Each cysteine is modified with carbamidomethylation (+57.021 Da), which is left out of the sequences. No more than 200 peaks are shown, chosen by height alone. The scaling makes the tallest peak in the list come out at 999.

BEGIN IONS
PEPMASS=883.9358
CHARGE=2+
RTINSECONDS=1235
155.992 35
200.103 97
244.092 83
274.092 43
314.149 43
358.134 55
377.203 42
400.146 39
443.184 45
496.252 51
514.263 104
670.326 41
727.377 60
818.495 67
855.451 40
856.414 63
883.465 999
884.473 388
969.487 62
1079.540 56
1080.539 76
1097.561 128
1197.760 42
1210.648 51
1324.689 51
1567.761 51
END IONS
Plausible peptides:
#1 AQNENIQIENVHTEK, very high, 99%
Modifications: none
Chemical formula: C73H119N23O28
Precursor mass error: -1.4 ppm
Intensity explained: 41%
Bond coverage: 10 of 14
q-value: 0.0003
Residues whose order the peaks leave open: A1-Q2, N10-V11, T13-K15
Ion assignments: 200.103 b2 | 244.092 NE internal | 314.149 b3 | 358.134 NEN internal | 377.203 y3 | 443.184 b4 | 496.252 y4-H2O | 514.263 y4 | 670.326 b6 | 727.377 y6 | 856.414 y7 | 969.487 y8 | 1079.540 y9-H2O | 1080.539 y9-NH3 | 1097.561 y9 | 1210.648 y10 | 1324.689 y11 | 1567.761 y13

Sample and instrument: Experimental condition: organism: Plasmodium falciparum. Digested with trypsin. Fragmentation technique: HCD.